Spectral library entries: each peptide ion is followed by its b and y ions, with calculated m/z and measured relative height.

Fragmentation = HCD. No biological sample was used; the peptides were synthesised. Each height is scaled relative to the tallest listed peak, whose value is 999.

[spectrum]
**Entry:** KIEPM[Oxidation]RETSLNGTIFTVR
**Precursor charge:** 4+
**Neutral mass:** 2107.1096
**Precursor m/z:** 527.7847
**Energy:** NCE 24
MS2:
> 175.119=43 y1
> 242.186=10 b2
> 261.655=132 y4^2
> 274.187=40 y2
> 318.197=89 y5^2
> 371.229=20 b3
> 375.235=228 y3
> 439.227=23 b11^3
> 458.234=42 b12^3
> 491.917=50 b13^3
> 501.258=34 b8^2
> 522.303=999 y4
> 544.774=77 b9^2
> 601.316=151 b10^2
> 635.388=259 y5
> 658.337=112 b11^2
> 686.848=193 b12^2
> 736.435=17 y6
> 737.372=414 b13^2
> 793.457=33 y7
> 793.914=116 b14^2

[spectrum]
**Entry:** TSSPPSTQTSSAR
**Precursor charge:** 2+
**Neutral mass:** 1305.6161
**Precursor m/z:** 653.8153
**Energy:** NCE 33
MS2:
> 189.087=15 b2
> 467.733=121 y9^2
> 516.259=999 y10^2
> 521.268=37 y5
> 559.775=59 y11^2
> 649.326=31 y6
> 750.374=30 y7
> 837.406=80 y8
> 934.459=294 y9
> 1031.512=116 y10
> 1118.544=38 y11

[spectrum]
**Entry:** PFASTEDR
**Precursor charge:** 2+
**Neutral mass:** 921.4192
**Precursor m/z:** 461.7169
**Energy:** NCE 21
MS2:
> 175.119=96 y1
> 245.128=379 b2
> 290.146=44 y2
> 316.166=165 b3
> 403.198=26 b4
> 413.190=22 y7^2
> 520.236=67 y4
> 607.268=277 y5
> 678.305=999 y6
> 748.315=48 b7
> 825.374=402 y7

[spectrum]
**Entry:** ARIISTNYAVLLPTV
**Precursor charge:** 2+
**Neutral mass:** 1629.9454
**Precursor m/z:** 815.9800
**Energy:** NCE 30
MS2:
> 219.134=137 y2
> 316.187=999 y3
> 429.271=98 y4
> 460.253=103 b8^2
> 495.772=205 b9^2
> 545.306=121 b10^2
> 601.848=54 b11^2
> 756.436=30 b7
> 919.500=27 b8
> 990.537=220 b9
> 1089.605=366 b10
> 1090.614=145 y10
> 1202.689=350 b11
> 1315.773=854 b12

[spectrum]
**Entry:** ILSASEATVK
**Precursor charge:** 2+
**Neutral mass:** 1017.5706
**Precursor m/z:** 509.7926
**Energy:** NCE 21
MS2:
> 147.113=63 y1
> 227.175=461 b2
> 314.207=34 b3
> 547.309=51 y5
> 634.341=130 y6
> 705.378=79 y7
> 792.410=999 y8
> 905.494=54 y9

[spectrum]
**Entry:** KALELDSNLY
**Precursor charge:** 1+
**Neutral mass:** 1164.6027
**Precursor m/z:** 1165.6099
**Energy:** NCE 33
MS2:
> 200.139=80 b2
> 295.165=35 y2
> 313.223=263 b3
> 442.266=545 b4
> 555.350=783 b5
> 670.377=939 b6
> 757.409=526 b7
> 871.452=838 b8
> 984.536=999 b9